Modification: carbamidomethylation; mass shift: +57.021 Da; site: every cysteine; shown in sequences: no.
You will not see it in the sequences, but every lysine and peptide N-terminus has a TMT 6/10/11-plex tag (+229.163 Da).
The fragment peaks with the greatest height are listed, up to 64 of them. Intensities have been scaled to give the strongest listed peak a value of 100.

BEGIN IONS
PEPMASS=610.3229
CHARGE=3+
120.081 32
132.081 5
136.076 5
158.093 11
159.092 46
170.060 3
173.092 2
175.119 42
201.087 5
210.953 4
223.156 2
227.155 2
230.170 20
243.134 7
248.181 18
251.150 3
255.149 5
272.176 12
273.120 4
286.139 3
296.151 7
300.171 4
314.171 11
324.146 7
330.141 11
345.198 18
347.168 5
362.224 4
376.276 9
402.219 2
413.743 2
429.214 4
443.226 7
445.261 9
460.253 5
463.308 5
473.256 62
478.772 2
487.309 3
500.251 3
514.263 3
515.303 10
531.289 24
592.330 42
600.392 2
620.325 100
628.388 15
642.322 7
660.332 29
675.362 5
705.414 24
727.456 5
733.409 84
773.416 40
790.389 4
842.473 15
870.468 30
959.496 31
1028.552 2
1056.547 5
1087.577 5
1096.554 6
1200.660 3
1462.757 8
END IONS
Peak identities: y1 (175.119), y3 (347.168), y4 (460.253), y5 (531.289), y6 (660.332), y7 (773.416), y8 (959.496), y9 (1096.554), b1 (345.198), b2 (473.256), b3 (620.325), b4 (733.409), b5 (870.468), b6 (1056.547), y1-NH3 (158.093), y2-NH3 (273.120), y3-NH3 (330.141), y4-NH3 (443.226), y5-NH3 (514.263), y6-H2O (642.322), a2 (445.261), a3 (592.330), a4 (705.414), a5 (842.473), a6 (1028.552), internal EA-CO (173.092), internal EA (201.087), internal LH-CO (223.156), internal IE (243.134), internal LH (251.150), internal WI-CO (272.176), internal LGD (286.139), internal HW-CO (296.151), internal WI (300.171), internal IEA (314.171), internal HW (324.146), internal WIE (429.214), internal WIEA (500.251), imm(F) (120.081), imm(W) (159.092), tag ion (230.170)
Possible sequences:
- DQFLHWIEALGDR | 99%
Modifications: only the fixed ones; Formula: C81[13C]4H126N21[15N]O23; Calculated monoisotopic mass: 1827.9471 Da; Error: -0.1 ppm; Backbone bonds with an ion: 11 of 12; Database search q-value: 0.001; Precursor neutral mass: 1827.947 Da; Order not shown by the fragments: G11-D12

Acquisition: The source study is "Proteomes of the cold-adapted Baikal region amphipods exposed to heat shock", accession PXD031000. Experimental condition: organism: Eulimnogammarus verrucosus; material: whole body; mixed conditions: heat shock (24.6 °C, 24 h), control 6 °C before and after exposition, pooled reference. Protease for the digest: trypsin. Data acquired on Q Exactive. Processing: isotope clusters collapsed and converted to charge 1; other peaks left as measured.